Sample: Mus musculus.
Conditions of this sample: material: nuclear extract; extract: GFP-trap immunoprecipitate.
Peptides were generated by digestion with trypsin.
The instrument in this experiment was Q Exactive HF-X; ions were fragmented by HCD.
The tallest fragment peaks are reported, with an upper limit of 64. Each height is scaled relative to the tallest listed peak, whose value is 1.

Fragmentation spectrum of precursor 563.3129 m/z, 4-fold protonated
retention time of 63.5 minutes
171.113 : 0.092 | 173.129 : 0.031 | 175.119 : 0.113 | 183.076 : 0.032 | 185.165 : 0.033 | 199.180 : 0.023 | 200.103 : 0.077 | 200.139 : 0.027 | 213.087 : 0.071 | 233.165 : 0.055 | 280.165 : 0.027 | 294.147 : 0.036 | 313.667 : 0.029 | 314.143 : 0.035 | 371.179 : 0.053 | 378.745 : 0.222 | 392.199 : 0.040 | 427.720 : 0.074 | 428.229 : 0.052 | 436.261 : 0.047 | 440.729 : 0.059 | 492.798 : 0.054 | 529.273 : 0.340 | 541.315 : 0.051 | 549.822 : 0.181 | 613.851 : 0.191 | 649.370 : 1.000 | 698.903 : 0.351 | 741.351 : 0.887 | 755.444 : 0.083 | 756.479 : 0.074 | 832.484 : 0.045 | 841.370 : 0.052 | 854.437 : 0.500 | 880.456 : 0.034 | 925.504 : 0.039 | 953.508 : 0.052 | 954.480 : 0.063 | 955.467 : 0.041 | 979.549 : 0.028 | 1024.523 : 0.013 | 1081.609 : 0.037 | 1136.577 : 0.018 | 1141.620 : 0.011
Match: GLRSDPDLVAQNIDVVLNRR, 99%
Elemental formula: C95H164N32O31
Intensity explained: 87%
Bond coverage: 12 of 19
Source protein: Nuclear RNA export factor 1 (Nxf1, Q99JX7)
Position in protein: 230-249
Taxon: Mus musculus
Observed mass: 2249.222 Da
Residues whose order the peaks leave open: G1-L2, R3-D5, V15-R19
Annotation:
171.113 : 0.092 <b2> | 173.129 : 0.031 <none> | 175.119 : 0.113 <y1> | 183.076 : 0.032 <none> | 185.165 : 0.033 <none> | 199.180 : 0.023 <none> | 200.103 : 0.077 <int. AQ> | 200.139 : 0.027 <none> | 213.087 : 0.071 <int. DP> | 233.165 : 0.055 <none> | 280.165 : 0.027 <none> | 294.147 : 0.036 <none> | 313.667 : 0.029 <b6^2> | 314.143 : 0.035 <int. AQN> | 371.179 : 0.053 <b7^2> | 378.745 : 0.222 <y6^2> | 392.199 : 0.040 <none> | 427.720 : 0.074 <b8^2> | 428.229 : 0.052 <none> | 436.261 : 0.047 <y7^2> | 440.729 : 0.059 <none> | 492.798 : 0.054 <y8^2> | 529.273 : 0.340 <b5> | 541.315 : 0.051 <y4-17> | 549.822 : 0.181 <y9^2> | 613.851 : 0.191 <y10^2> | 649.370 : 1.000 <y11^2> | 698.903 : 0.351 <y12^2> | 741.351 : 0.887 <b7> | 755.444 : 0.083 <y13^2> | 756.479 : 0.074 <y6> | 832.484 : 0.045 <none> | 841.370 : 0.052 <none> | 854.437 : 0.500 <b8> | 880.456 : 0.034 <none> | 925.504 : 0.039 <a9> | 953.508 : 0.052 <b9> | 954.480 : 0.063 <none> | 955.467 : 0.041 <none> | 979.549 : 0.028 <none> | 1024.523 : 0.013 <none> | 1081.609 : 0.037 <y9-17> | 1136.577 : 0.018 <none> | 1141.620 : 0.011 <none>